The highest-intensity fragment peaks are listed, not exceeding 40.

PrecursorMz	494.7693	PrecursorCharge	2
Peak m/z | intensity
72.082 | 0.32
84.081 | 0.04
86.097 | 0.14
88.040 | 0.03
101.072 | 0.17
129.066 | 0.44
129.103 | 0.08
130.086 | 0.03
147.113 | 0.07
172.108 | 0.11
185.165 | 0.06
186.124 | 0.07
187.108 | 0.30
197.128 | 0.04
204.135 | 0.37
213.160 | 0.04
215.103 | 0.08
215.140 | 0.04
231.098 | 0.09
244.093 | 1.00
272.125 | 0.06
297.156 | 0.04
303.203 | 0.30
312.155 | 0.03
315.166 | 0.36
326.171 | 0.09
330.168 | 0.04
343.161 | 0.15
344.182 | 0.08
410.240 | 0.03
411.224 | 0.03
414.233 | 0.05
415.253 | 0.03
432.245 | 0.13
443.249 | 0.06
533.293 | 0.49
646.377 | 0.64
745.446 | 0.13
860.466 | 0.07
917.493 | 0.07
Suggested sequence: AGDVITEVGK
Posterior probability: 0.99
Modified residues: none; Monoisotopic mass: 987.5237 Da; Explained intensity: 96%; Backbone bonds with an ion: 9 of 9; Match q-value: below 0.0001; Taxon: Myxococcus xanthus; Precursor neutral mass: 987.524 Da
Peak assignments: 72.08 -> immonium V; 84.08 -> immonium K-NH3; 86.10 -> immonium L/I; 88.04 -> immonium D; 101.07 -> a2; 129.07 -> b2; 129.10 -> y1-H2O; 130.09 -> y1-NH3; 147.11 -> y1; 185.17 -> int. VI-CO; 186.12 -> y2-H2O; 187.11 -> y2-NH3; 197.13 -> int. IT-H2O; 204.14 -> y2; 213.16 -> int. VI; 215.10 -> int. DV; 215.14 -> int. IT; 231.10 -> int. TE; 244.09 -> b3; 272.13 -> int. GDV; 303.20 -> y3; 312.16 -> int. TEV-H2O; 315.17 -> a4; 326.17 -> int. ITE-H2O; 330.17 -> int. TEV; 343.16 -> b4; 344.18 -> int. ITE; 414.23 -> y4-H2O; 432.25 -> y4; 443.25 -> int. VITE; 533.29 -> y5; 646.38 -> y6; 745.45 -> y7; 860.47 -> y8; 917.49 -> y9

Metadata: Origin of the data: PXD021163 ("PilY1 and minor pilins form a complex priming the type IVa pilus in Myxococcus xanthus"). The sample analysed here came from Myxococcus xanthus DK 1622. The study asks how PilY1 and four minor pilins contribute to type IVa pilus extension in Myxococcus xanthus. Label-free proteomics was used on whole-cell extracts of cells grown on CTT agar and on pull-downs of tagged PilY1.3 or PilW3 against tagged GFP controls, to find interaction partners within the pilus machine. Conditions of this sample: strain: DK1622 derivative. The digesting enzyme was trypsin. The measurements were made on Q Exactive.